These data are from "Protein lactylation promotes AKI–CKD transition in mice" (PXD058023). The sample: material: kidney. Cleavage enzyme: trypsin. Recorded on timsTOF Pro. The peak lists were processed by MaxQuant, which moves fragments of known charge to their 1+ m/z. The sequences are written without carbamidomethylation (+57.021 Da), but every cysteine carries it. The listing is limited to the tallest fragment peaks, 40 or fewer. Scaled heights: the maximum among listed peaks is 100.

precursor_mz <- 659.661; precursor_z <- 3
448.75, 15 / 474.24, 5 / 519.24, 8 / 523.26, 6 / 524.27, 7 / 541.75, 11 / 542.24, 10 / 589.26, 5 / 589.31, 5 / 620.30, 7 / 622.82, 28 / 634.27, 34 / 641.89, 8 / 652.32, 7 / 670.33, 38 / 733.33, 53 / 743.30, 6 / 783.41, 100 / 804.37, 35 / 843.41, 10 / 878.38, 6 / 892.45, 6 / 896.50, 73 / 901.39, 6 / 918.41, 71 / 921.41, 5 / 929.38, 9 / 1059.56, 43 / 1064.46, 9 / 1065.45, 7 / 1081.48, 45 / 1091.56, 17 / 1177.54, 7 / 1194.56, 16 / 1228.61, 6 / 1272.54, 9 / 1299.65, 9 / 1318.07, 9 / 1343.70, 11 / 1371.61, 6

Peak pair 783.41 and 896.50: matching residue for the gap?
gap=113.09; residue=leucine or isoleucine (L/I); residue mass=113.08

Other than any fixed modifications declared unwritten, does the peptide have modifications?
Nope.

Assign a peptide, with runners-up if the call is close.
HINSAFLIYNAVDDQEK
Confidence: 99%

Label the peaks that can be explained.
- 448.75: b8 2+
- 519.24: y4
- 523.26: b5
- 589.26: y10-NH3 2+
- 622.82: b11 2+
- 634.27: y5
- 652.32: b6-H2O
- 670.33: b6
- 733.33: y6
- 783.41: b7
- 804.37: y7
- 896.50: b8
- 901.39: y8-NH3
- 918.41: y8
- 1059.56: b9
- 1064.46: y9-NH3
- 1081.48: y9
- 1177.54: y10-NH3
- 1194.56: y10
- 1343.70: b12

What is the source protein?
Acetyl-coenzyme A thioesterase (Acot12, Q9DBK0), residues 281 to 297.

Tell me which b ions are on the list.
b5, b6, b7, b8, b9, b11 and b12.

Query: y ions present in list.
y4, y5, y6, y7, y8, y9 and y10.